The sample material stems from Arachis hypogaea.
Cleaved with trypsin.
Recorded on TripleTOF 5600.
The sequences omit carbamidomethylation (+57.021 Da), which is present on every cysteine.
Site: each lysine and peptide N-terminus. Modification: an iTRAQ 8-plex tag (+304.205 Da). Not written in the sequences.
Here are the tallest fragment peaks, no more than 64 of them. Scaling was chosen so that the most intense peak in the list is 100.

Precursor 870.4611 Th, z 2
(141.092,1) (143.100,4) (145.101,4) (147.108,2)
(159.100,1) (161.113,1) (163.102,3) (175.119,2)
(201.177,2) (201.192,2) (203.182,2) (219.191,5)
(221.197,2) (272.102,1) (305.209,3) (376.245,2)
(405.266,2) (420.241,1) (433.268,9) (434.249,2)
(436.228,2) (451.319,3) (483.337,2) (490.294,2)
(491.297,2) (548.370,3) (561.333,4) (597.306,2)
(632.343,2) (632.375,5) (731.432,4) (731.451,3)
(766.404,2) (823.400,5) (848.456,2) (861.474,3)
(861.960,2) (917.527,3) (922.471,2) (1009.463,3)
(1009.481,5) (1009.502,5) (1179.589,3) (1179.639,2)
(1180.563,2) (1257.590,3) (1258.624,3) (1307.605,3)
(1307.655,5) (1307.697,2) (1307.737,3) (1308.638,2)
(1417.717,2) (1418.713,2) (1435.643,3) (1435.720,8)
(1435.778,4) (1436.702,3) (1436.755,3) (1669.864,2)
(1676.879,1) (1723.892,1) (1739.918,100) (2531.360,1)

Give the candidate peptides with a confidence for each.
QGAAVWGGATTFNR [99%]

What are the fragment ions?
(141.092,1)[unknown] (143.100,4)[unknown] (145.101,4)[unknown] (147.108,2)[unknown]
(159.100,1)[unknown] (161.113,1)[unknown] (163.102,3)[unknown] (175.119,2)[y1]
(201.177,2)[unknown] (201.192,2)[unknown] (203.182,2)[unknown] (219.191,5)[unknown]
(221.197,2)[unknown] (272.102,1)[unknown] (305.209,3)[unknown] (376.245,2)[unknown]
(405.266,2)[unknown] (420.241,1)[unknown] (433.268,9)[b1] (434.249,2)[unknown]
(436.228,2)[y3] (451.319,3)[unknown] (483.337,2)[unknown] (490.294,2)[b2]
(491.297,2)[unknown] (548.370,3)[unknown] (561.333,4)[b3] (597.306,2)[unknown]
(632.343,2)[unknown] (632.375,5)[b4] (731.432,4)[b5] (731.451,3)[unknown]
(766.404,2)[unknown] (823.400,5)[y8] (848.456,2)[unknown] (861.474,3)[unknown]
(861.960,2)[prec-NH3^2] (917.527,3)[b6] (922.471,2)[unknown] (1009.463,3)[unknown]
(1009.481,5)[y9] (1009.502,5)[unknown] (1179.589,3)[y11] (1179.639,2)[unknown]
(1180.563,2)[unknown] (1257.590,3)[unknown] (1258.624,3)[unknown] (1307.605,3)[unknown]
(1307.655,5)[y13] (1307.697,2)[unknown] (1307.737,3)[unknown] (1308.638,2)[unknown]
(1417.717,2)[unknown] (1418.713,2)[unknown] (1435.643,3)[unknown] (1435.720,8)[unknown]
(1435.778,4)[unknown] (1436.702,3)[unknown] (1436.755,3)[unknown] (1669.864,2)[unknown]
(1676.879,1)[unknown] (1723.892,1)[unknown] (1739.918,100)[prec] (2531.360,1)[unknown]

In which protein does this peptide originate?
Eukaryotic translation initiation factor 3 subunit B (Ahy_B10g104643, A0A444X619), residues 234 to 247; the same sequence is also encoded elsewhere (other genes: 1).

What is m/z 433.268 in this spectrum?
At m/z 433.268: b1, corresponding to the first residue (Q), charge 1+.